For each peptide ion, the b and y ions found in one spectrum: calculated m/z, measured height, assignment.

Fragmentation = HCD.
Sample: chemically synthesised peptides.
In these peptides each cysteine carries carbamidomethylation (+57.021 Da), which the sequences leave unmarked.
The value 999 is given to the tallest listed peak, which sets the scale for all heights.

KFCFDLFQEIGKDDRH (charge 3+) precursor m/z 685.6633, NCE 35
> 156.077		487 [y1]
> 276.171		115 [b2]
> 312.178		372 [y2]
> 335.667		64 [y5^2+]
> 349.652		26 [b5^2+]
> 364.178		243 [y6^2+]
> 420.720		179 [y7^2+]
> 427.205		538 [y3]
> 436.201		90 [b3]
> 479.728		38 [b7^2+]
> 485.241		51 [y8^2+]
> 542.232		320 [y4]
> 549.270		64 [y9^2+]
> 583.270		51 [b4]
> 608.279		26 [b9^2+]
> 622.805		90 [y10^2+]
> 670.327		154 [y5]
> 679.347		103 [y11^2+]
> 698.297		256 [b5]
> 727.348		999 [y6]
> 736.860		77 [y12^2+]
> 810.394		103 [y13^2+]
> 811.381		512 [b6]
> 840.432		397 [y7]
> 890.410		167 [y14^2+]
> 958.449		243 [b7]
> 963.944		115 [y15^2+]
> 969.475		256 [y8]
> 1086.508		77 [b8]
> 1097.533		154 [y9]
> 1215.550		103 [b9]
> 1244.602		77 [y10]

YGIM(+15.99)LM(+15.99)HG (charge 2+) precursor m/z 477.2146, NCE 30
> 213.098		430 [y2]
> 221.092		559 [b2]
> 310.630		70 [y5^2+]
> 334.176		230 [b3]
> 360.134		280 [y3]
> 367.172		480 [y6^2+]
> 395.683		100 [y7^2+]
> 439.699		90 [b7^2+]
> 473.218		460 [y4]
> 481.212		170 [b4]
> 594.296		50 [b5]
> 620.253		979 [y5]
> 733.337		380 [y6]
> 790.359		999 [y7]

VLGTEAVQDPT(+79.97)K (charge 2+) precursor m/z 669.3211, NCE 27
> 147.113		80 [y1]
> 213.160		490 [b2]
> 270.181		140 [b3]
> 371.229		70 [b4]
> 425.180		230 [y3]
> 500.271		50 [b5]
> 534.734		20 [y9^2+]
> 540.207		140 [y4]
> 563.245		30 [y10^2+]
> 619.787		220 [y11^2+]
> 668.265		130 [y5]
> 670.377		70 [b7]
> 767.333		250 [y6]
> 798.436		30 [b8]
> 838.371		330 [y7]
> 913.463		60 [b9]
> 967.413		170 [y8]
> 1068.461		90 [y9]
> 1125.482		999 [y10]
> 1238.566		70 [y11]

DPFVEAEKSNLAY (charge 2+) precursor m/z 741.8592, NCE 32
> 182.081		290 [y1]
> 213.087		370 [b2]
> 253.118		170 [y2]
> 360.155		999 [b3]
> 459.224		260 [b4]
> 559.262		40 [b10^2+]
> 588.266		120 [b5]
> 615.804		20 [b11^2+]
> 659.304		110 [b6]
> 695.372		70 [y6]
> 788.346		70 [b7]
> 824.415		40 [y7]
> 895.452		80 [y8]
> 1003.473		20 [b9]
> 1024.495		140 [y9]
> 1117.516		50 [b10]
> 1123.563		60 [y10]
> 1230.600		10 [b11]

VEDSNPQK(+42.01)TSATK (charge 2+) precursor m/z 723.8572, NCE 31
> 147.113		30 [y1]
> 229.118		220 [b2]
> 248.160		60 [y2]
> 319.198		30 [y3]
> 344.145		120 [b3]
> 406.230		100 [y4]
> 431.177		40 [b4]
> 451.751		230 [y8^2+]
> 507.277		160 [y5]
> 508.772		20 [y9^2+]
> 545.220		50 [b5]
> 677.383		130 [y6]
> 805.441		50 [y7]
> 902.494		999 [y8]
> 940.437		20 [b8]
> 1016.537		110 [y9]
> 1103.569		90 [y10]
> 1218.596		210 [y11]
> 1347.639		30 [y12]

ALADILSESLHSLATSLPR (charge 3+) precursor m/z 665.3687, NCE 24
> 175.119		50 [y1]
> 185.128		350 [b2]
> 256.166		100 [b3]
> 272.172		90 [y2]
> 371.193		150 [b4]
> 484.277		130 [b5]
> 491.277		60 [y9^2+]
> 591.336		100 [y11^2+]
> 597.361		90 [b6]
> 644.373		50 [y6]
> 655.857		140 [y12^2+]
> 699.373		569 [y13^2+]
> 755.915		649 [y14^2+]
> 812.457		120 [y15^2+]
> 869.970		380 [y16^2+]
> 905.489		999 [y17^2+]